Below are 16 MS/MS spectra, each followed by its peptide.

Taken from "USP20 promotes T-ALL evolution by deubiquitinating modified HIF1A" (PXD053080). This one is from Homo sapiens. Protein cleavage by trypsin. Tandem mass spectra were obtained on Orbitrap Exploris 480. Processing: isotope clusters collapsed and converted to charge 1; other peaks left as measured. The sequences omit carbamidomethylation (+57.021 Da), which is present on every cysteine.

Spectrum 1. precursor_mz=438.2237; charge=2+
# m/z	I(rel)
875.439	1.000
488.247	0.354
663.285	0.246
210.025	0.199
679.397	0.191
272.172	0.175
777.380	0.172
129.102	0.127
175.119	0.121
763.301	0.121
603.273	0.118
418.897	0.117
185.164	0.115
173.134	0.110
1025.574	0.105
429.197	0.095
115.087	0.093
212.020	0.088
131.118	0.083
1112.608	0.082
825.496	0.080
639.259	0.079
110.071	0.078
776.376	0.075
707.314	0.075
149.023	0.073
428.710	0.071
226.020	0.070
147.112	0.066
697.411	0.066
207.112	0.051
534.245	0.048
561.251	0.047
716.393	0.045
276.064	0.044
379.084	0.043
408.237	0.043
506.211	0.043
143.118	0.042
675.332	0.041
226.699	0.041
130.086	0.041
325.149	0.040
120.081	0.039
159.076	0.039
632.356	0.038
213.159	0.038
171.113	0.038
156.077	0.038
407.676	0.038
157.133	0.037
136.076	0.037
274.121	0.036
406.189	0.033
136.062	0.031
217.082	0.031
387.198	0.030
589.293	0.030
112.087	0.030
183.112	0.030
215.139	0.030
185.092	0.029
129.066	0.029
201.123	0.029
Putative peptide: VLEQCAR
Confidence in the match: 90%
Runners-up: nothing close
Calculated monoisotopic mass: 874.4331 Da
Protein: Unconventional myosin-XIX (MYO19, Q96H55)
Order not shown by the fragments: C5-A6
Matched peaks: 175.119 (y(1)), 406.189 (y(3)), 534.245 (y(4)), 663.285 (y(5)), 776.376 (y(6)), 213.159 (b(2)), 185.164 (a(2)), 875.439 (p), 112.087 (imm. R-NH3)

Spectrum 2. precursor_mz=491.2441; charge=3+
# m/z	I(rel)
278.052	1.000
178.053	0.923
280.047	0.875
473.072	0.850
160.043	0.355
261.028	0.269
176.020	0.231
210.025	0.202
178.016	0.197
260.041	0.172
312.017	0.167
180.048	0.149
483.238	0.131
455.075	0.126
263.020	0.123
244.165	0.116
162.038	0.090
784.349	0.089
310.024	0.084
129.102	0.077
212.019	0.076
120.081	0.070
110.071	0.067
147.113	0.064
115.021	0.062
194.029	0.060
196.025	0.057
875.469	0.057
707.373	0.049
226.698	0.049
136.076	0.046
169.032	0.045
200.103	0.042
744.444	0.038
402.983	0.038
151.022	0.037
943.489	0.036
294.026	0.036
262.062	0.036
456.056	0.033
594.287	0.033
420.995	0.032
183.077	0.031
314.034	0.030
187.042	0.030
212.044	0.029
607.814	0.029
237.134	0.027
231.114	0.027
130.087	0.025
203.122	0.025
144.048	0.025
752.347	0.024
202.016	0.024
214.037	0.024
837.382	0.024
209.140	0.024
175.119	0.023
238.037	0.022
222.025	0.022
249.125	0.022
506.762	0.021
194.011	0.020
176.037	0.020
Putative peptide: EQTTHPELFAGNK
Confidence in the match: 90%
Runners-up: nothing close
Calculated monoisotopic mass: 1470.7103 Da
Protein: Methylcytosine dioxygenase TET2 (TET2, Q6N021)
Order not shown by the fragments: E1-Q2, P6-N12
Matched peaks: 147.113 (y(1)), 875.469 (y(8)), 506.762 (y(9)++), 607.814 (y(11)++), 129.102 (y(1)-H2O), 130.087 (y(1)-NH3), 110.071 (imm. H), 120.081 (imm. F)

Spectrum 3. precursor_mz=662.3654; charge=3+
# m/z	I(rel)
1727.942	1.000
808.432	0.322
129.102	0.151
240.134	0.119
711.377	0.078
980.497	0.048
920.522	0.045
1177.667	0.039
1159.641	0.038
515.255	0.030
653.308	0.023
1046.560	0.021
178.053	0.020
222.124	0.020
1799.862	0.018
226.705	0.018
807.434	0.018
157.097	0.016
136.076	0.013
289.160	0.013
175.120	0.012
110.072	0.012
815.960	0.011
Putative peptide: EKPVVRPEEIPPVPENR
Confidence in the match: 90%
Runners-up: nothing close
Calculated monoisotopic mass: 1984.0742 Da
Protein: NK-tumor recognition protein (NKTR, P30414)
Order not shown by the fragments: E1-K2, V4-I10, P12-V13, P14-E15
Matched peaks: 175.120 (y(1)), 289.160 (y(2)), 515.255 (y(4)), 711.377 (y(6)), 808.432 (y(7)), 815.960 (y(14)++), 1727.942 (y(15)), 1177.667 (b(10)), 807.434 (y(14)-NH3++), 240.134 (b(2)-H2O), 1046.560 (b(9)-H2O), 1159.641 (b(10)-H2O)

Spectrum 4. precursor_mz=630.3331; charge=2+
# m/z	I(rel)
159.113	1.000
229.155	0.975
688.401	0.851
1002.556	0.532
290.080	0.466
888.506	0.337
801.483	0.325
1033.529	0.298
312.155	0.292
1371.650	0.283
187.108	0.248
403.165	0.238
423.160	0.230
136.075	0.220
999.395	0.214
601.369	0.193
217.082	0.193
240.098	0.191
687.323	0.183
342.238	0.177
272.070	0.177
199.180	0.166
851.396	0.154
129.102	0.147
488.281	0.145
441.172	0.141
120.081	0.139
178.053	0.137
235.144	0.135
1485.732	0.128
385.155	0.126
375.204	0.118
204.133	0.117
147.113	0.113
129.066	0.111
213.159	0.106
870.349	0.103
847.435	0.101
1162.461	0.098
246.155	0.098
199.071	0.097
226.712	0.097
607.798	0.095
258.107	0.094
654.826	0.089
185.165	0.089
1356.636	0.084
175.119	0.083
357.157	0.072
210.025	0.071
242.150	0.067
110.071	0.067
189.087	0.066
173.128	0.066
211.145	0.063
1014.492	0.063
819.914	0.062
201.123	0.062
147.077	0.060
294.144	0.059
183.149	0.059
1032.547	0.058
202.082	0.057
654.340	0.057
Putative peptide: EQNSLSLLEAR
Confidence in the match: 99%
Runners-up: nothing close
Calculated monoisotopic mass: 1258.6517 Da
Protein: Arginine/serine-rich protein PNISR (PNISR, Q8TF01)
Order not shown by the fragments: E1-Q2
Matched peaks: 175.119 (y(1)), 246.155 (y(2)), 375.204 (y(3)), 488.281 (y(4)), 601.369 (y(5)), 688.401 (y(6)), 801.483 (y(7)), 888.506 (y(8)), 1002.556 (y(9)), 258.107 (b(2)), 1014.492 (b(9)), 240.098 (b(2)-H2O), 441.172 (b(4)-H2O)

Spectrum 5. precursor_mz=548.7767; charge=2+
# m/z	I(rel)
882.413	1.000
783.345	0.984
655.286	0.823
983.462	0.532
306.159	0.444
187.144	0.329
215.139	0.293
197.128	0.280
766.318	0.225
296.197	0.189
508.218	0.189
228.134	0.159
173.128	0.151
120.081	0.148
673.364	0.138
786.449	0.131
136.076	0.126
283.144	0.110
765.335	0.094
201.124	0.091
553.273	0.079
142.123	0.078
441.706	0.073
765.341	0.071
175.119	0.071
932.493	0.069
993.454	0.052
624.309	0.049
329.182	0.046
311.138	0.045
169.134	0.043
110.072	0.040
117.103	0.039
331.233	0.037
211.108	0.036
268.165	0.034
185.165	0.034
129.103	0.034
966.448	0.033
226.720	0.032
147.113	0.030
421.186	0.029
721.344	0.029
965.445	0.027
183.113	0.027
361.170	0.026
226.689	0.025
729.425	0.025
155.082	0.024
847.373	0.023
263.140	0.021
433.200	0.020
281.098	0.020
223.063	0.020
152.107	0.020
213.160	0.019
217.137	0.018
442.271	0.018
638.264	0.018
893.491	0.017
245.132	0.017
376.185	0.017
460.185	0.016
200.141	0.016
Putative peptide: ITVQFSDMR
Confidence in the match: 99%
Runners-up: nothing close
Calculated monoisotopic mass: 1095.5383 Da
Order not shown by the fragments: none
Matched peaks: 175.119 (y(1)), 306.159 (y(2)), 421.186 (y(3)), 508.218 (y(4)), 655.286 (y(5)), 783.345 (y(6)), 882.413 (y(7)), 441.706 (y(7)++), 983.462 (y(8)), 215.139 (b(2)), 638.264 (y(5)-NH3), 765.335 (y(6)-H2O), 766.318 (y(6)-NH3), 433.200 (y(7)-NH3++), 965.445 (y(8)-H2O), 197.128 (b(2)-H2O), 296.197 (b(3)-H2O), 187.144 (a(2)), 173.128 (int TV-CO), 183.113 (int TV-H2O), 200.141 (int VQ-CO), 201.124 (int TV), 228.134 (int VQ), 329.182 (int TVQ), 120.081 (imm. F)

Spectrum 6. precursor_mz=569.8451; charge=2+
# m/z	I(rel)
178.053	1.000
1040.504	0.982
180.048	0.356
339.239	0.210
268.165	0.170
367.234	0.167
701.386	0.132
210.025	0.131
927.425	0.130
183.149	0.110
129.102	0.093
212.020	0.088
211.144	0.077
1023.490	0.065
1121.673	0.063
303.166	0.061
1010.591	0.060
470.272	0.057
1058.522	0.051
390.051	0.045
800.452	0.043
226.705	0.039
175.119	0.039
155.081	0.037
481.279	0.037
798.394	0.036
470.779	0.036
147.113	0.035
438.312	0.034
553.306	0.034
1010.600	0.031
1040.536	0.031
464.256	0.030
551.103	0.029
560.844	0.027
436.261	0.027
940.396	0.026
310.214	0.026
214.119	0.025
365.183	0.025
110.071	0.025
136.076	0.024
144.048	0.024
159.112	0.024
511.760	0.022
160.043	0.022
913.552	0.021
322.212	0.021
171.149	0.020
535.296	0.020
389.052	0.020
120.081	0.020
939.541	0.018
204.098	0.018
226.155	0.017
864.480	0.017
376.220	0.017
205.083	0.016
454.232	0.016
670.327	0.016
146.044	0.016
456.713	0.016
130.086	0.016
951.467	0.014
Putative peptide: KPIVPLDTQK
Confidence in the match: 90%
Runners-up: nothing close
Calculated monoisotopic mass: 1137.6758 Da
Protein: M-phase inducer phosphatase 3 (CDC25C, P30307)
Order not shown by the fragments: P5-D7, T8-Q9
Matched peaks: 147.113 (y(1)), 376.220 (y(3)), 701.386 (y(6)), 800.452 (y(7)), 1010.591 (y(9)), 226.155 (b(2)), 339.239 (b(3)), 438.312 (b(4)), 129.102 (y(1)-H2O), 130.086 (y(1)-NH3), 322.212 (b(3)-NH3), 560.844 (p-H2O++)

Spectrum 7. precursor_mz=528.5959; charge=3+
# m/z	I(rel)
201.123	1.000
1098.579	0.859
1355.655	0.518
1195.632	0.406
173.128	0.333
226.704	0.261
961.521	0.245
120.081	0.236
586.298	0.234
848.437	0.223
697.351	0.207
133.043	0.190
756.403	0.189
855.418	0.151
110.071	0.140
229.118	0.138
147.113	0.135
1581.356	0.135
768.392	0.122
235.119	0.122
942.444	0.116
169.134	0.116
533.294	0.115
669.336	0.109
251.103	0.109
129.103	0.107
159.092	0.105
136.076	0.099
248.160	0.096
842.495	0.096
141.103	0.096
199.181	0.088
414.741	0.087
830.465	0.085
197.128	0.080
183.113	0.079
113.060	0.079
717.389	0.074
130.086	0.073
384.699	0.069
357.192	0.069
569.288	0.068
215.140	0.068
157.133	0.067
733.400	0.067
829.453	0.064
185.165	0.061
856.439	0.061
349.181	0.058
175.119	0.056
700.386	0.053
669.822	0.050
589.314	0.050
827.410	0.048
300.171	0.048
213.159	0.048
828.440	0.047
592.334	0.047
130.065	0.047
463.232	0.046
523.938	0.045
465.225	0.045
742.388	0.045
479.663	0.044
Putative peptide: DLCPHLDSIGEVTK
Confidence in the match: 99%
Runners-up: nothing close
Calculated monoisotopic mass: 1582.7661 Da
Protein: Ubiquitin carboxyl-terminal hydrolase 20 (USP20, Q9Y2K6)
Order not shown by the fragments: D1-L2, D7-I9, G10-V12
Matched peaks: 147.113 (y(1)), 248.160 (y(2)), 533.294 (y(5)), 848.437 (y(8)), 961.521 (y(9)), 1098.579 (y(10)), 1195.632 (y(11)), 1355.655 (y(12)), 229.118 (b(2)), 129.103 (y(1)-H2O), 130.086 (y(1)-NH3), 589.314 (y(11)-H2O++), 669.336 (y(12)-H2O++), 669.822 (y(12)-NH3++), 201.123 (a(2)), 235.119 (int PH), 463.232 (int PHLD), 110.071 (imm. H), 133.043 (imm. C(cam))

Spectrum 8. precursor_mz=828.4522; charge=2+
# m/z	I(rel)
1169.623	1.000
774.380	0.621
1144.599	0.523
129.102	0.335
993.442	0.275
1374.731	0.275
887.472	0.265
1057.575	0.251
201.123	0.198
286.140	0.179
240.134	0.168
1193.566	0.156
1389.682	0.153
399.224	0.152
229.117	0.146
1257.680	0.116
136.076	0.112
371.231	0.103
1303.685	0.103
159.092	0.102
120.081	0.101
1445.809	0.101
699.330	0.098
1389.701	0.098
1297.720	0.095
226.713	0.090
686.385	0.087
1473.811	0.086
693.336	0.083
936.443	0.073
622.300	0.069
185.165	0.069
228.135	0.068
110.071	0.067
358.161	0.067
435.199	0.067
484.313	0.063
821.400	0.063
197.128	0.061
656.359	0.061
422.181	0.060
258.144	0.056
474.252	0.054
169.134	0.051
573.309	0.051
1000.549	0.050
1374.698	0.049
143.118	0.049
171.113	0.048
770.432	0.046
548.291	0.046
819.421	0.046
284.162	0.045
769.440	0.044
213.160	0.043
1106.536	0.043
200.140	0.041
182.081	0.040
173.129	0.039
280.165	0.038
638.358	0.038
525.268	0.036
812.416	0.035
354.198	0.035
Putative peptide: GIDLLSGIIPELCQK
Confidence in the match: 99%
Runners-up: nothing close
Calculated monoisotopic mass: 1654.8964 Da
Protein: Phosphatidylinositol N-acetylglucosaminyltransferase subunit A (PIGA, P37287)
Order not shown by the fragments: G1-I2, P10-E11, C13-K15
Matched peaks: 435.199 (y(3)), 548.291 (y(4)), 774.380 (y(6)), 887.472 (y(7)), 1000.549 (y(8)), 1057.575 (y(9)), 1144.599 (y(10)), 1257.680 (y(11)), 171.113 (b(2)), 286.140 (b(3)), 399.224 (b(4)), 656.359 (b(7)), 769.440 (b(8)), 129.102 (y(1)-H2O), 638.358 (b(7)-H2O), 143.118 (a(2)), 258.144 (a(3)), 371.231 (a(4))

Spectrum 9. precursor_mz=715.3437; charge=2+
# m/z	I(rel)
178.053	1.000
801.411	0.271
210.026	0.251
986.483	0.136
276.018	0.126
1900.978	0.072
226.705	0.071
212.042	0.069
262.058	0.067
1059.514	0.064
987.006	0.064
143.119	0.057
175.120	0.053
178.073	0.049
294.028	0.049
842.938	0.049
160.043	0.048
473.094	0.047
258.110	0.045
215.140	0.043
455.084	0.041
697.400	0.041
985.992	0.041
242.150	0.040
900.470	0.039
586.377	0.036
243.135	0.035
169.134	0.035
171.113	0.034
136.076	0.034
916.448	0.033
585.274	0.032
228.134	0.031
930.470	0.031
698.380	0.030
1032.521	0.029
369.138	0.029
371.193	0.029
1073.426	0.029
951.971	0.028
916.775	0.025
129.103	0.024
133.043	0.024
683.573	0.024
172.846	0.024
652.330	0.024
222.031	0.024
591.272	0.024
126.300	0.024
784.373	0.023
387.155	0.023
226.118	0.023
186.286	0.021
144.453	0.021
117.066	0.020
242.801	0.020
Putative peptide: LEQEEPLTDAER
Confidence in the match: 99%
Runners-up: nothing close
Calculated monoisotopic mass: 1428.6733 Da
Protein: Tight junction-associated protein 1 (TJAP1, Q5JTD0)
Order not shown by the fragments: L1-E2, P6-L7, T8-E11
Matched peaks: 175.120 (y(1)), 591.272 (y(5)), 801.411 (y(7)), 930.470 (y(8)), 1059.514 (y(9)), 243.135 (b(2)), 371.193 (b(3)), 784.373 (y(7)-NH3), 585.274 (y(10)-H2O++), 215.140 (a(2))

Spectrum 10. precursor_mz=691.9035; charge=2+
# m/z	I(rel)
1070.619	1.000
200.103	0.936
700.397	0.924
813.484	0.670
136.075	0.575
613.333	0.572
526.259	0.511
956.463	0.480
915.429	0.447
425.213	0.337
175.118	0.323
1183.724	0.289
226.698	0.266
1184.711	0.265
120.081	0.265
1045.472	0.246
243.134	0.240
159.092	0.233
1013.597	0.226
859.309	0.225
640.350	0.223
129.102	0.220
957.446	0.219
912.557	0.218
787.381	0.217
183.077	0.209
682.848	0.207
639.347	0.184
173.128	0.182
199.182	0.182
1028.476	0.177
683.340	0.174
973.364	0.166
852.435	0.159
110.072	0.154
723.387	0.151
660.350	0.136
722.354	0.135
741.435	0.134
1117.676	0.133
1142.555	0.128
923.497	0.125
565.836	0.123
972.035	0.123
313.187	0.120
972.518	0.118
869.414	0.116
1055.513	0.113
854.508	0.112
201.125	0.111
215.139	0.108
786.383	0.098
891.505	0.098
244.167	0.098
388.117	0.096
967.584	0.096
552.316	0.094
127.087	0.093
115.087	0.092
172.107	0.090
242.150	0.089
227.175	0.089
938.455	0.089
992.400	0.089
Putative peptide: AQIGTVLPSLIDR
Confidence in the match: 99%
Runners-up: nothing close
Calculated monoisotopic mass: 1381.7929 Da
Protein: CLIP-associating protein 1 (CLASP1, Q7Z460)
Order not shown by the fragments: A1-Q2, P8-D12
Matched peaks: 175.118 (y(1)), 700.397 (y(6)), 813.484 (y(7)), 912.557 (y(8)), 1013.597 (y(9)), 1070.619 (y(10)), 200.103 (b(2)), 313.187 (b(3)), 183.077 (b(2)-NH3), 552.316 (b(6)-H2O), 172.107 (a(2))

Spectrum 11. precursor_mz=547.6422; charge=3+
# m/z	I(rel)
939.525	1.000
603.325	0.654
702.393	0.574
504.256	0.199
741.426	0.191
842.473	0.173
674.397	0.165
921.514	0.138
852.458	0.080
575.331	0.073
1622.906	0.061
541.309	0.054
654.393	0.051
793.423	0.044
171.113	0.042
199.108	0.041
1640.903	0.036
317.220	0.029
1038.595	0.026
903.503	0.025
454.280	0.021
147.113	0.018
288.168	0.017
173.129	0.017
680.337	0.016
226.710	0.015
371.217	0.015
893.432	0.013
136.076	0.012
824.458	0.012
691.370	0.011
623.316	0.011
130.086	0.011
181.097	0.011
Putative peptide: RPSYVVPTSLSHGIK
Confidence in the match: 99%
Runners-up: nothing close
Calculated monoisotopic mass: 1639.9046 Da
Protein: Ubiquitin carboxyl-terminal hydrolase 20 (USP20, Q9Y2K6)
Order not shown by the fragments: R1-Y4
Matched peaks: 147.113 (y(1)), 317.220 (y(3)), 454.280 (y(4)), 541.309 (y(5)), 654.393 (y(6)), 741.426 (y(7)), 371.217 (y(7)++), 842.473 (y(8)), 939.525 (y(9)), 1038.595 (y(10)), 504.256 (b(4)), 603.325 (b(5)), 702.393 (b(6)), 691.370 (b(13)++), 130.086 (y(1)-NH3), 824.458 (y(8)-H2O), 921.514 (y(9)-H2O), 575.331 (a(5)), 674.397 (a(6)), 1640.903 (p), 171.113 (int GI), 181.097 (int PT-H2O), 199.108 (int PT), 623.316 (int PTSLSH), 136.076 (imm. Y)

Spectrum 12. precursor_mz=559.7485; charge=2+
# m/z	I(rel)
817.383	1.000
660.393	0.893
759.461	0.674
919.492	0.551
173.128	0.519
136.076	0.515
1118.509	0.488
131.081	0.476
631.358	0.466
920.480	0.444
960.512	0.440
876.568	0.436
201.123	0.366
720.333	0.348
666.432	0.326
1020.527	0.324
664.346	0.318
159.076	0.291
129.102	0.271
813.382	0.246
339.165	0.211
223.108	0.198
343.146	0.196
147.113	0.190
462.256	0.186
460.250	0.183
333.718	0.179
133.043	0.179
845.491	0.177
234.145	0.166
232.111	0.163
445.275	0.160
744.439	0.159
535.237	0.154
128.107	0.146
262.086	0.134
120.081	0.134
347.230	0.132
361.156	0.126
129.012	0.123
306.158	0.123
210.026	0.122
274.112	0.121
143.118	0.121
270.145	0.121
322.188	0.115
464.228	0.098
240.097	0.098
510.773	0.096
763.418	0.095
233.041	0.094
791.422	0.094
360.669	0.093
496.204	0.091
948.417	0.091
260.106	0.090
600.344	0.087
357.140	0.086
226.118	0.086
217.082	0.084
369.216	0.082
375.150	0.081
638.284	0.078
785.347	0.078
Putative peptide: DWPPGEDFR
Confidence in the match: 90%
Runners-up: nothing close
Calculated monoisotopic mass: 1117.4829 Da
Order not shown by the fragments: D1-W2, P4-D7, F8-R9
Matched peaks: 322.188 (y(2)), 720.333 (y(6)), 360.669 (y(6)++), 817.383 (y(7)), 535.237 (b(5)-H2O), 120.081 (imm. F)

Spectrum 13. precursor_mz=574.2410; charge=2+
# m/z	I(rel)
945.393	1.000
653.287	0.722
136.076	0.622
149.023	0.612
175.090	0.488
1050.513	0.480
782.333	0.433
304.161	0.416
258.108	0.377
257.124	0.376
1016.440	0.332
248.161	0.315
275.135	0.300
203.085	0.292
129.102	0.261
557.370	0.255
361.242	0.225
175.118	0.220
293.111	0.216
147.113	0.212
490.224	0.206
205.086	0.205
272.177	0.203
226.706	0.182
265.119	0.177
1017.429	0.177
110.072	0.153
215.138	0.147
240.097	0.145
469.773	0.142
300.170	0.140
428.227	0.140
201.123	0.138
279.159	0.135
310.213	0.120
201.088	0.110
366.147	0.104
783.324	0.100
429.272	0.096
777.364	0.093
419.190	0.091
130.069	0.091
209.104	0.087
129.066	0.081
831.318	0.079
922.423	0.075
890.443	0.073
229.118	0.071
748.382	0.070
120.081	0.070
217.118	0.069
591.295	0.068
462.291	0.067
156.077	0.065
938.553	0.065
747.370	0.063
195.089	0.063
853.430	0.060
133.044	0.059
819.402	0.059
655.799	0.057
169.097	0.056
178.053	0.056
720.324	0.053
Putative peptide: MAYEYADER
Confidence in the match: 99%
Runners-up: nothing close
Calculated monoisotopic mass: 1146.4652 Da
Protein: Small ribosomal subunit protein uS14m (MRPS14, O60783)
Order not shown by the fragments: none
Matched peaks: 175.118 (y(1)), 304.161 (y(2)), 419.190 (y(3)), 490.224 (y(4)), 653.287 (y(5)), 782.333 (y(6)), 945.393 (y(7)), 1016.440 (y(8)), 203.085 (b(2)), 366.147 (b(3)), 175.090 (a(2)), 136.076 (imm. Y)

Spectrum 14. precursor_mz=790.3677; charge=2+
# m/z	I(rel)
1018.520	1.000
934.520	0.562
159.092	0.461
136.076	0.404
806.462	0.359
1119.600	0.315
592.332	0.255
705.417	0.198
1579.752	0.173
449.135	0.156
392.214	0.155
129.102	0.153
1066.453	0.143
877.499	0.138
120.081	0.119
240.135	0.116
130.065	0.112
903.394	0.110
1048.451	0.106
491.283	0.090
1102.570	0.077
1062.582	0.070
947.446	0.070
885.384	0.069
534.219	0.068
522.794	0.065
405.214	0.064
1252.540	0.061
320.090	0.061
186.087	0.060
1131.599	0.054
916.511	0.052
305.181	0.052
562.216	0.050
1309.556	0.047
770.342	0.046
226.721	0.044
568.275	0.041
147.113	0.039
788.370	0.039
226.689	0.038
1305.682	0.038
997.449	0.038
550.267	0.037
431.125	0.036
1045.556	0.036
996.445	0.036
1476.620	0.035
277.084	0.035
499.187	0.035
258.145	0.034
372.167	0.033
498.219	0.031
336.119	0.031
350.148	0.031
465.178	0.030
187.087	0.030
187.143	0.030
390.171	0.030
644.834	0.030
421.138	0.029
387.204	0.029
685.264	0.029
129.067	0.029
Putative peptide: GDM[Oxidation]EIPFEEVLER
Confidence in the match: 90%
Runners-up: nothing close
Calculated monoisotopic mass: 1578.7236 Da
Protein: Wolframin (WFS1, O76024)
Order not shown by the fragments: G1-M3, P6-R13
Matched peaks: 1018.520 (y(8)), 1131.599 (y(9)), 320.090 (b(3)), 449.135 (b(4)), 562.216 (b(5)), 431.125 (b(4)-H2O), 498.219 (b(5)-CH4SO), 421.138 (a(4)), 534.219 (a(5)), 390.171 (int M[Oxidation]EI), 120.081 (imm. F)

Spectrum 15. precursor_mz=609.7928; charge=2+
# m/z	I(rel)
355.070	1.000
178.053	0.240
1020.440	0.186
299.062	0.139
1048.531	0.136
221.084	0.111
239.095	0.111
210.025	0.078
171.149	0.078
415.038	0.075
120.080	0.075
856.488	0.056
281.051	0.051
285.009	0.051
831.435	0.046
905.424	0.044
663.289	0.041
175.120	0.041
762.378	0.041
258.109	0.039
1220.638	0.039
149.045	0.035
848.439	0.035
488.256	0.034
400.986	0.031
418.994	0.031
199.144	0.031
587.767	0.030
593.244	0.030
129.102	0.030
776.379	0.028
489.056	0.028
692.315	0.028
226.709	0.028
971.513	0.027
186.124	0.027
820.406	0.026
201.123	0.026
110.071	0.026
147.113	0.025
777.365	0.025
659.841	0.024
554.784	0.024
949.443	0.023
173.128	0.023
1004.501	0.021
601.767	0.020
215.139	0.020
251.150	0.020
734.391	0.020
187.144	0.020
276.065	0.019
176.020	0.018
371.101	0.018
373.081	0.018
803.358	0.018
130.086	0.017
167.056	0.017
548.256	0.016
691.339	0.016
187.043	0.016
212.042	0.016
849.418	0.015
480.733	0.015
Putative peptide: VVDELDNQMR
Confidence in the match: 90%
Runners-up: nothing close
Calculated monoisotopic mass: 1217.5710 Da
Protein: Adenylate kinase isoenzyme 6 (AK6, Q9Y3D8)
Order not shown by the fragments: N7-M9
Matched peaks: 175.120 (y(1)), 548.256 (y(4)), 663.289 (y(5)), 776.379 (y(6)), 905.424 (y(7)), 1020.440 (y(8)), 199.144 (b(2)), 171.149 (a(2))

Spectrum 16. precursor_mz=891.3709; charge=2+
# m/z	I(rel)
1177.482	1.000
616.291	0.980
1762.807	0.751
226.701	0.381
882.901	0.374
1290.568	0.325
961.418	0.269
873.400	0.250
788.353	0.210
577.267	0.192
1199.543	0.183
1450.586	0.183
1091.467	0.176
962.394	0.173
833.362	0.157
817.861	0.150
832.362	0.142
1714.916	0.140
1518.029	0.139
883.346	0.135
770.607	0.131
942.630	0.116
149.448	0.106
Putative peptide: TTECISEESEPEDQK
Confidence in the match: 90%
Runners-up: nothing close
Calculated monoisotopic mass: 1780.7309 Da
Protein: GrpE protein homolog 2, mitochondrial (GRPEL2, Q8TAA5)
Order not shown by the fragments: T1-E3, S6-E7, S9-E10, P11-K15
Matched peaks: 616.291 (y(5)), 832.362 (y(7)), 961.418 (y(8)), 1177.482 (y(10)), 1290.568 (y(11)), 1450.586 (y(12))